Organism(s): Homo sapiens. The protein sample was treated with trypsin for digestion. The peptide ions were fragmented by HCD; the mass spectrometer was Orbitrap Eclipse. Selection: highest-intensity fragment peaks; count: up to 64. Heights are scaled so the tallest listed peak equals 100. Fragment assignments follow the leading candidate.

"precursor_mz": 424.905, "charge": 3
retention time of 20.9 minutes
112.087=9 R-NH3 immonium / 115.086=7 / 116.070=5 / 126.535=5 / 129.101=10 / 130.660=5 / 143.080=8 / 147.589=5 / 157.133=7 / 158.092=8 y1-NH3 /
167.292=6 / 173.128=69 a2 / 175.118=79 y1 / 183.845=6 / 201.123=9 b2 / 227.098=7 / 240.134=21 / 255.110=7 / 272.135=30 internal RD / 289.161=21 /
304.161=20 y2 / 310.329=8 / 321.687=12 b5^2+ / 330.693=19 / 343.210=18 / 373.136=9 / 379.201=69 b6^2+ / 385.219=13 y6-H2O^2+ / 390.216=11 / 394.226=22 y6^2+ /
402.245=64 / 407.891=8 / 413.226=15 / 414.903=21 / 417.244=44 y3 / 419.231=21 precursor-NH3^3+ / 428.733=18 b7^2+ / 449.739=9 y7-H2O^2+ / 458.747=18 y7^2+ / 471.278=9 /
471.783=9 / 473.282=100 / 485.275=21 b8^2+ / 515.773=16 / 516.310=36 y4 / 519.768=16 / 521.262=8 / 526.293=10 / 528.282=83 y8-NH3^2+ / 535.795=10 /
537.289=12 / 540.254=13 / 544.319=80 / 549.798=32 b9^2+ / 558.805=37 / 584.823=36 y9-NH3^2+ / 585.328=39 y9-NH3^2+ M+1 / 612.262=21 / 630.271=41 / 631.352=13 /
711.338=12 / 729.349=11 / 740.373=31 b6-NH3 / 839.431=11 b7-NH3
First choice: SLRERDVLER
Certainty: 99%
Modified residues: none
Monoisotopic mass: 1271.6946 Da
Cleavages seen: 8 of 9
Protein: AMP deaminase 2 (AMPD2, Q01433)
Position in protein: 154-163
Taxon: Homo sapiens
Observed mass: 1271.693 Da
Residues the ladder does not order: S1-L2
Probably co-isolated: EKAEGDVAALNR, 3+, precursor 424.89. Ions: y2 at 289.161 | y3 at 402.245 | y4 at 473.282 | y5 at 544.319 | b6 at 630.271